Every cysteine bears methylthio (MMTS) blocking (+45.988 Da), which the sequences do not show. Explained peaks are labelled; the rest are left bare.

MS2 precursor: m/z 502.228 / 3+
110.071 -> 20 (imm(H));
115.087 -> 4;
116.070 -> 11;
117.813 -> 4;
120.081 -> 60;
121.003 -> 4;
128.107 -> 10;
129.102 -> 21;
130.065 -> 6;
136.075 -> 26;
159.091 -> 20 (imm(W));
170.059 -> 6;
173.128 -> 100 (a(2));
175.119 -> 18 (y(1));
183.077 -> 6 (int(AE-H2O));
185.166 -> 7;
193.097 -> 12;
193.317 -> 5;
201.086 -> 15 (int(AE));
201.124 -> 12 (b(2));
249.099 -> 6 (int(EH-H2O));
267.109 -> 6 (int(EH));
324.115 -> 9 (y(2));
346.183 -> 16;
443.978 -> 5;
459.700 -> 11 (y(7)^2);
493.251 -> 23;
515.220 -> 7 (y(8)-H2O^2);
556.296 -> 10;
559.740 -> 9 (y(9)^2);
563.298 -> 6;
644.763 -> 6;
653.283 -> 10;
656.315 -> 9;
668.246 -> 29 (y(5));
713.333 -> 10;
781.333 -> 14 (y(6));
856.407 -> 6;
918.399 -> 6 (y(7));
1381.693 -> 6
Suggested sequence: TVWAEHLSQECR
Estimated confidence: 99%
Molecular formula: C63H97N19O20S2
Calculated mass: 1503.6599 Da
Explained intensity: 50%
Bond coverage: 7 of 11
Source protein: LOW QUALITY PROTEIN: 60S ribosomal protein L3 (LOC103511427, A0A3Q0J209)
Protein positions: 104-115
Organism: Diaphorina citri
Neutral mass: 1503.662 Da

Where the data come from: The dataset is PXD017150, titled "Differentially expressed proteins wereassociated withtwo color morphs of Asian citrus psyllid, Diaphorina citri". Biological source: Diaphorina citri. The peptides result from digestion with trypsin. Tandem mass spectra were obtained on Q Exactive.